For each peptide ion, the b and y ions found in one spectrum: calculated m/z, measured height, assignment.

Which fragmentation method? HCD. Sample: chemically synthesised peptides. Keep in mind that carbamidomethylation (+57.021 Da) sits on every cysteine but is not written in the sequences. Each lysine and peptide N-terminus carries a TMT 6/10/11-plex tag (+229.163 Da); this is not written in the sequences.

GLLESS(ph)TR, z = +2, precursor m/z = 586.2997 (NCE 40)
175.119 819 y1
276.167 490 y2
287.192 290 b1
400.276 559 b2
513.360 629 b3
642.402 999 b4
729.434 60 b5

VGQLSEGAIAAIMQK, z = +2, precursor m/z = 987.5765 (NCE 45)
329.239 589 b1
376.276 529 y1
386.260 579 b2
504.334 270 y2
514.319 999 b3
627.403 400 b4
635.375 300 y3
714.435 240 b5
748.459 90 y4
819.496 90 y5
843.477 290 b6
890.533 80 y6
900.499 559 b7
971.536 629 b8
1003.617 20 y7
1084.620 180 b9
1155.657 160 b10
1226.694 70 b11

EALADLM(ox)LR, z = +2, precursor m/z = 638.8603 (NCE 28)
175.119 280 y1
288.203 60 y2
359.213 290 b1
430.250 140 b2
435.238 20 y3
543.334 180 b3
548.323 879 y4
614.371 100 b4
663.349 40 y5
729.398 999 b5
734.387 50 y6
842.482 90 b6
847.471 40 y7
918.508 70 y8
989.518 80 b7
1102.602 40 b8

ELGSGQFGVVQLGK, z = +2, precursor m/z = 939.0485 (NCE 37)
359.213 999 b1
376.276 400 y1
433.297 829 y2
472.297 430 b2
529.318 300 b3
546.381 559 y3
616.350 270 b4
673.372 220 b5
674.440 500 y4
773.508 410 y5
801.430 529 b6
872.577 80 y6
929.598 280 y7
948.499 230 b7
1005.520 470 b8
1104.589 410 b9
1203.657 210 b10
1261.747 70 y10
1331.716 160 b11
1348.779 40 y11
1405.800 90 y12
1444.800 50 b12
1501.821 30 b13
1518.884 60 y13

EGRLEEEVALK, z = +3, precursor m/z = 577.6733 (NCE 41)
245.184 20 y2++
286.671 350 b3++
343.213 40 b4++
359.213 170 b1
376.276 999 y1
407.735 280 b5++
416.234 70 b2
472.256 330 b6++
489.360 699 y2
536.777 889 b7++
560.397 919 y3
586.311 390 b8++
621.830 460 b9++
659.465 330 y4
678.372 110 b10++
685.419 10 b4
686.904 220 y10++
814.462 40 b5
917.551 80 y6
943.505 60 b6
1046.593 40 y7
1072.547 180 b7
1159.677 30 y8
1171.616 80 b8
1242.653 120 b9
1355.737 40 b10

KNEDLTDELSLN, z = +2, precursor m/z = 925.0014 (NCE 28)
133.061 60 y1
246.145 60 y2
333.177 30 y3
446.261 20 y4
580.340 50 b6++
587.428 30 b1
637.853 509 b7++
702.375 579 b8++
758.917 809 b9++
802.433 999 b10++
830.514 30 b3
858.975 410 b11++
904.462 20 y8
945.541 90 b4
1058.625 30 b5
1159.672 30 b6
1274.699 40 b7
1403.742 40 b8
1516.826 30 b9
1603.858 20 b10

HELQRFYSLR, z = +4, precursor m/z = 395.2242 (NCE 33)
175.119 420 y1
184.118 440 b1++
188.121 10 y3++
248.639 190 b2++
288.203 140 y2
298.510 90 b5+++
305.182 50 b3++
347.533 30 b6+++
367.229 999 b1
369.211 40 b4++
375.235 509 y3
421.238 180 y6++
430.898 10 b8+++
447.261 150 b5++
485.267 989 y7++
496.272 420 b2
520.796 50 b6++
538.298 260 y4
541.809 829 y8++
602.327 30 b7++
606.330 440 y9++
609.356 80 b3
645.843 30 b8++
685.367 180 y5
737.414 20 b4

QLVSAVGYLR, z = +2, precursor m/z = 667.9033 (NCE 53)
175.119 709 y1
288.203 60 y2
358.229 999 b1
451.266 40 y3
471.313 549 b2
508.288 50 y4
570.381 290 b3
607.356 20 y5
657.413 310 b4
678.393 20 y6
728.450 130 b5
765.425 20 y7
827.519 20 b6
864.494 20 y8
884.540 10 b7
977.578 10 y9

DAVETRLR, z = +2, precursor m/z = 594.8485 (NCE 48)
175.119 999 y1
288.203 210 y2
345.197 799 b1
416.234 739 b2
451.251 160 b6++
515.303 679 b3
545.352 110 y4
644.345 609 b4
745.393 120 b5
844.500 140 y7

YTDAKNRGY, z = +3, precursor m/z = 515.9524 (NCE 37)
182.081 90 y1
239.103 60 y2
393.234 110 b1
395.204 30 y3
433.756 20 y5++
469.274 999 y6++
494.281 80 b2
509.247 40 y4
519.305 350 b5++
526.788 60 y7++
576.327 220 b6++
577.312 210 y8++
609.308 849 b3
680.345 50 b4
1052.569 10 y7
1153.616 30 y8

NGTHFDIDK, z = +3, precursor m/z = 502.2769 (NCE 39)
320.174 443 b4++
344.213 65 b1
376.276 591 y1
393.708 53 b5++
401.235 171 b2
451.222 561 b6++
491.303 485 y2
502.274 999 y6++
507.764 6 b7++
565.277 18 b8++
604.387 290 y3
639.341 213 b4
719.414 319 y4
866.482 118 y5
901.437 24 b6

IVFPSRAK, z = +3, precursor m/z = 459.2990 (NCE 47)
302.211 10 y3++
343.254 999 b1
376.276 340 y1
394.253 60 y5++
442.323 959 b2
447.313 360 y2
467.787 50 y6++
517.321 40 y7++
589.391 330 b3
690.446 20 y4
773.476 20 b5
787.499 60 y5
934.567 30 y6
1033.636 30 y7

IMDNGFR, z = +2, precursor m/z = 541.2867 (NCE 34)
175.119 360 y1
343.254 210 b1
379.209 30 y3
474.295 90 b2
493.252 999 y4
589.322 819 b3
608.279 30 y5
703.365 60 b4
739.319 180 y6
760.386 290 b5
907.455 160 b6

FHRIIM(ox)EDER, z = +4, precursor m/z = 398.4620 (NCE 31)
175.119 310 y1
224.138 110 b3+++
257.652 40 b2++
261.832 120 b4+++
299.527 140 b5+++
304.162 999 y2
335.703 979 b3++
348.539 130 b6+++
377.239 100 b1
391.553 10 b7+++
392.245 579 b4++
419.188 350 y3
448.787 919 b5++
514.298 30 b2
522.305 220 b6++
539.271 20 y8++
548.231 200 y4
586.826 50 b7++
644.339 10 b8++
695.266 30 y5
783.483 10 b4